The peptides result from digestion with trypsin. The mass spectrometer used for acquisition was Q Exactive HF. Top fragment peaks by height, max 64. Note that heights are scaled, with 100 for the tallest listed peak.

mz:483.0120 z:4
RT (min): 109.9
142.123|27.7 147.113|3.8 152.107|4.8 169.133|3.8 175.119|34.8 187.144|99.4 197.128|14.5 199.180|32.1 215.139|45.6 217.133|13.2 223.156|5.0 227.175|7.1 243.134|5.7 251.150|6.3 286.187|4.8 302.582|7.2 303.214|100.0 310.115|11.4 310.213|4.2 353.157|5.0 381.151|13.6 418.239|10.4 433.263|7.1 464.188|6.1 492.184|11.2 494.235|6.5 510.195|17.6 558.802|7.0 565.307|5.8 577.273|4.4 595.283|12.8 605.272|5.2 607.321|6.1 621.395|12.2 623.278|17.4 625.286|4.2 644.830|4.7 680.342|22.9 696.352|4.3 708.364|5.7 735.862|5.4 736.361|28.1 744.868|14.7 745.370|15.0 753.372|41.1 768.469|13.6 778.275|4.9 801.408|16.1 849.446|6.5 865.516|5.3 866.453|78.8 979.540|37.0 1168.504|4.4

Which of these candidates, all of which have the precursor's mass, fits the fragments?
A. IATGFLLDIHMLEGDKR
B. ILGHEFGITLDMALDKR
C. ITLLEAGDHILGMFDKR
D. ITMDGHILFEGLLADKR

C, which is ITLLEAGDHILGMFDKR. b and y ion matches: 3 for A, 4 for B, 14 for C and 4 for D.

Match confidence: 0.99
Fragment annotation:
175.119 y1
187.144 a2
197.128 b2-18
199.180 internal LL-28
215.139 b2
223.156 internal HI-28
227.175 internal LL
243.134 internal LE
251.150 internal HI
286.187 y2-17
303.214 y2
310.115 internal GDH
310.213 b3-18
381.151 internal AGDH
418.239 y3
558.802 y9^2
565.307 y4
644.830 y11^2
680.342 y12^2
696.352 y5
735.862 y13-18^2
744.868 y13^2
745.370 y13^2 iso1
753.372 y6
801.408 y14^2
866.453 y7
979.540 y8